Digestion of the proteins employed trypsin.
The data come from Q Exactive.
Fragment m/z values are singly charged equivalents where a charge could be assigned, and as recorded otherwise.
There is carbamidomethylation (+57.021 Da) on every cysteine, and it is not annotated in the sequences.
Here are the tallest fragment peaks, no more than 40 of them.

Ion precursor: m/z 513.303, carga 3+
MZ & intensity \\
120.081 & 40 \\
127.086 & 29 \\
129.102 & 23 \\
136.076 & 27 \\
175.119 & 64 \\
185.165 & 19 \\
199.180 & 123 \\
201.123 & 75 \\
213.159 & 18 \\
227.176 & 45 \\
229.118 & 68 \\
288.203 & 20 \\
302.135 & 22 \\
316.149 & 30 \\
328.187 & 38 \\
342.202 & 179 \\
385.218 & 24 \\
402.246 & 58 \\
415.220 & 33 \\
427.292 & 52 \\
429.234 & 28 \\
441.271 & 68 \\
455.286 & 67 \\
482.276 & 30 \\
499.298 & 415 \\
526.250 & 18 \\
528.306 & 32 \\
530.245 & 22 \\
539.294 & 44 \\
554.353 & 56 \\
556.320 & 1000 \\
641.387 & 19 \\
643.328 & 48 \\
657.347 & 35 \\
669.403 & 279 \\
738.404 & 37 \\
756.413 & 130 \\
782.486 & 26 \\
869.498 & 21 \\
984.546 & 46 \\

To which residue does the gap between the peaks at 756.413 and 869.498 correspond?
Gap: 113.085 | Match: leucine or isoleucine (L/I) | Residue mass: 113.084

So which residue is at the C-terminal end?
Arginine (R).

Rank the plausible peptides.
#1 ILDIVSDLIGPNIR (99%)

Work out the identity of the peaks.
- y1+, 175.119
- int(IV-CO), 185.165
- a2+, 199.180
- int(LD-CO), 201.123
- int(IV), 213.159
- b2+, 227.176
- int(LD), 229.118
- y2+, 288.203
- int(VSD), 302.135
- int(SDL), 316.149
- int(DIV), 328.187
- b3+, 342.202
- y3-NH3+, 385.218
- y3+, 402.246
- int(DIVS), 415.220
- a4+, 427.292
- int(SDLI), 429.234
- int(LDIV), 441.271
- b4+, 455.286
- y4-NH3+, 482.276
- y4+, 499.298
- y5-NH3+, 539.294
- b5+, 554.353
- y5+, 556.320
- b6+, 641.387
- y6+, 669.403
- b7-H2O+, 738.404
- b7+, 756.413
- y7+, 782.486
- b8+, 869.498
- y9+, 984.546